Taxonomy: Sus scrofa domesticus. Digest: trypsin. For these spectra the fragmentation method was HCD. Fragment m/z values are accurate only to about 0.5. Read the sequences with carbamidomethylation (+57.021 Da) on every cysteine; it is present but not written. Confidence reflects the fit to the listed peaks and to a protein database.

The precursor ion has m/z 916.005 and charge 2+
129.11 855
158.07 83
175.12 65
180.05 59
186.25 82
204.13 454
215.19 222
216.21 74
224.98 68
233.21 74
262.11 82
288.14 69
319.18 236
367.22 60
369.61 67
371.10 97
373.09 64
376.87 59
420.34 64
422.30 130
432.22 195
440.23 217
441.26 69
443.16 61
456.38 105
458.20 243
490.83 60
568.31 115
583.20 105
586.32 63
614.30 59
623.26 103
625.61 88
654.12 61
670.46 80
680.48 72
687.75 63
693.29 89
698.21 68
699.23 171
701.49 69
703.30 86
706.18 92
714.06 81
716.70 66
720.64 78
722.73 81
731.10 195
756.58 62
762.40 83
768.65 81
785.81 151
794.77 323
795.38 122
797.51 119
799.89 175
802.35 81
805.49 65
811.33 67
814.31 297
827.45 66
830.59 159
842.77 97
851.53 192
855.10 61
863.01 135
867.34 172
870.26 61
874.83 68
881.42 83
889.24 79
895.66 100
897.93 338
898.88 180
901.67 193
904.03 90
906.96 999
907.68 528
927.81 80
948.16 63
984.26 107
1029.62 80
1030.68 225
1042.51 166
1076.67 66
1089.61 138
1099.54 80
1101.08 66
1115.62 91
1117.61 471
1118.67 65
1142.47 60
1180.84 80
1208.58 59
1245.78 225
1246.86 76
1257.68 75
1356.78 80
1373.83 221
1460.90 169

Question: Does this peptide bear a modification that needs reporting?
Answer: No reportable modification.

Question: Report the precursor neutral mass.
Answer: 1829.995 Da, which is the difference m/z − 1.00728 multiplied by 2.

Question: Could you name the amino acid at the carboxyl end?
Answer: Lysine (K)

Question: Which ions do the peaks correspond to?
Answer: 204.13 y(2) | 319.18 y(3) | 432.22 y(4) | 701.49 y(6) | 802.35 y(7) | 901.67 y(8) | 1030.68 y(9) | 1117.61 y(10) | 1245.78 y(11) | 1373.83 y(12) | 1460.90 y(13) | 731.10 y(13)^2+ | 794.77 y(14)^2+ | 851.53 y(15)^2+ | 371.10 b(3) | 458.20 b(4) | 586.32 b(5) | 1029.62 b(9) | 129.11 y(1)-H2O | 186.25 y(2)-H2O | 1356.78 y(12)-NH3 | 440.23 b(4)-H2O | 568.31 b(5)-H2O | 215.19 a(2) | 906.96 prec-H2O^2+ | 1118.67 y(10) isotope | 1246.86 y(11) isotope

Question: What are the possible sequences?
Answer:
  EIKSQQSEVTRILDGK (0.99)

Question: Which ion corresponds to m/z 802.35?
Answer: The ion y(7) gives the peak at m/z 802.35; it corresponds to the last 7 residues (TRILDGK), charge 1+.

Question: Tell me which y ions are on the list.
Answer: y2, y3, y4, y6, y7, y8, y9, y10, y11, y12, y13, y14 and y15.